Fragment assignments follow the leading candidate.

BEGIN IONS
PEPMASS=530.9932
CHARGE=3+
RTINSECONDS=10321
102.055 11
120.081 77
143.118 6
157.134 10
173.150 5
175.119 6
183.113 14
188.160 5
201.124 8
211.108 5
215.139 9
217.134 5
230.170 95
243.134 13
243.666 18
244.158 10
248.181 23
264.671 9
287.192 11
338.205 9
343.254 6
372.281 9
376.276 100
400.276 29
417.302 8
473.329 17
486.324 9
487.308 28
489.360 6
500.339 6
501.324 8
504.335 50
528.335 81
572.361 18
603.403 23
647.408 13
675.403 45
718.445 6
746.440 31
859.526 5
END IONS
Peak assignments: 376.276 y1, 504.335 y2, 603.403 y3, 287.192 b1, 400.276 b2, 528.335 b3, 675.403 b4, 746.440 b5, 859.526 b6, 486.324 y2-H2O, 487.308 y2-NH3, 244.158 y2-NH3 2+, 372.281 a2, 500.339 a3, 647.408 a4, 718.445 a5, 215.139 int. LE-CO, 243.134 int. LE, 102.055 immonium E, 120.081 immonium F, 230.170 cleaved tag
Proposed sequence: [TMT6plex]-GIQFALEVQK[TMT6plex]
How sure: very strong, 99%
Mods: a TMT 6/10/11-plex tag on the N-terminus and a TMT 6/10/11-plex tag on K10
Explained intensity: 78%
Cleavages seen: 9 of 9
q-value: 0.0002
From protein: Serine hydroxymethyltransferase (EMIHUDRAFT_433725, R1DPF5)
Taxon: Emiliania huxleyi
Precursor neutral mass: 1589.958 Da

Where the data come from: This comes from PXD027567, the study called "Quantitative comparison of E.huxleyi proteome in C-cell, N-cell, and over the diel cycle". The origin of the sample is Emiliania huxleyi. Protein cleavage by trypsin. Mass spectrometer: Q Exactive HF. Fragmentation method: HCD.